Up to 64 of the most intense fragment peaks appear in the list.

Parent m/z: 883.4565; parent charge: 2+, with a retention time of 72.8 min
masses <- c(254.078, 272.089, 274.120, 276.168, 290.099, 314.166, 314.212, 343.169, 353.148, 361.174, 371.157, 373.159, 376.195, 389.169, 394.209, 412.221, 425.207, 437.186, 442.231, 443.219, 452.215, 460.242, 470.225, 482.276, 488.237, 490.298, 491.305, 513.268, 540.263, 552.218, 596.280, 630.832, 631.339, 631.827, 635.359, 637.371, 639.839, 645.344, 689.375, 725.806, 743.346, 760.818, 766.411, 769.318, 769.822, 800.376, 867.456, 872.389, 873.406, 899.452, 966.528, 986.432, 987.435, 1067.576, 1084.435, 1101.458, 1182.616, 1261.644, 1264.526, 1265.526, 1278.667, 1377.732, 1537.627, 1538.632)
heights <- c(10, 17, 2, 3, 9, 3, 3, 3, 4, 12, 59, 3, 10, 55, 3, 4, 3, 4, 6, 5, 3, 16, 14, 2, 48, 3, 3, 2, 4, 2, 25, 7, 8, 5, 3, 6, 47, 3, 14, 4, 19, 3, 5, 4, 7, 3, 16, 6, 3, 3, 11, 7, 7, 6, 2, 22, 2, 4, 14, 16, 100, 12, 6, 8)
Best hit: DSSVVPNTVTEFTITR (confidence 99%)
Mods: none
Molecular formula: C76H124N20O28
Calculated mass: 1764.8894 Da
Intensity explained: 67%
Cleavages seen: 10 of 15
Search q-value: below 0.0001
Species: Homo sapiens
Neutral mass: 1764.898 Da
Peptide ends: one end was not made by the enzyme
Residues whose order the peaks leave open: D1-S3, P6-N7, T13-I14, T15-R16
Peak annotations:
mz,ion
276.17,y2
490.30,y4
637.37,y5
766.41,y6
867.46,y7
966.53,y8
1067.58,y9
1278.67,y11
639.84,y11^2+
1377.73,y12
689.38,y12^2+
290.10,b3
389.17,b4
488.24,b5
800.38,b8
899.45,b9
1261.64,y11-NH3
630.83,y11-H2O^2+
272.09,b3-H2O
371.16,b4-H2O
470.23,b5-H2O
361.17,a4
460.24,a5
412.22,internal VPNT
513.27,internal PNTVT
631.34,y11-H2O^2+ 13C

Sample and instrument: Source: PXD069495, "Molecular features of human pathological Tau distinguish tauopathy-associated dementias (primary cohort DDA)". The sample was taken from Homo sapiens. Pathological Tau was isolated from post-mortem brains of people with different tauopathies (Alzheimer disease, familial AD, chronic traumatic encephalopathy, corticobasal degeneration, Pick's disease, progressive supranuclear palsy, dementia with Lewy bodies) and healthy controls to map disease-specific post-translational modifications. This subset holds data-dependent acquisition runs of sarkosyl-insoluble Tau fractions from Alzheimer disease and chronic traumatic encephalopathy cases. The sample: material: cerebral cortex; clinical group: chronic traumatic encephalopathy; extract: sarkosyl-insoluble fraction. The proteins underwent trypsin digestion. Instrument used: timsTOF Pro.